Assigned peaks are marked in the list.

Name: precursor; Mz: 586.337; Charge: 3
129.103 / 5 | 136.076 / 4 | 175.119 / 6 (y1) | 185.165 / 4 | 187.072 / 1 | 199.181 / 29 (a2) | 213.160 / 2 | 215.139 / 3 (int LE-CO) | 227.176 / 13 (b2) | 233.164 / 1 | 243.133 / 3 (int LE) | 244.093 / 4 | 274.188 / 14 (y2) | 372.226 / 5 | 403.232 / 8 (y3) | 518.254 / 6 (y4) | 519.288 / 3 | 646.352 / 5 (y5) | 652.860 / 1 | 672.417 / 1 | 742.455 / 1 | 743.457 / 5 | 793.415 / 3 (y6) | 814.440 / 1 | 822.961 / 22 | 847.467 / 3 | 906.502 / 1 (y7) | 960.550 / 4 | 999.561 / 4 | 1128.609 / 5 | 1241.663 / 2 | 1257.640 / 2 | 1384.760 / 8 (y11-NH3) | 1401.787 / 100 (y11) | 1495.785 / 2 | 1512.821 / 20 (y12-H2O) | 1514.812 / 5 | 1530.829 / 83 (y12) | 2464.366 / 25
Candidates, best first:
#1 LLEPLRELFKDEVR | 99%
Modified residues: none
Share of listed intensity explained: 73%
Cleavages seen: 9 of 13
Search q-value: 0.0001
Protein: GMP synthase [glutamine-hydrolyzing] (BJF96_g199, A0A2J8D3U7)
Protein positions: 390-403
Measured neutral mass: 1755.989 Da

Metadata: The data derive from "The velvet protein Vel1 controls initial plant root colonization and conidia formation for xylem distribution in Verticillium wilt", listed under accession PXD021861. Origin (species): Verticillium dahliae JR2. Experimental condition: strain: JR2; material: mycelium; medium: potato dextrose medium; time: 72 h growth; extract: GFP-Trap affinity pull-down. Digestion protease: trypsin. MS/MS acquired on Q Exactive HF. Peaks come from MaxQuant's processed lists, in which most multiply charged fragments are given as 1+.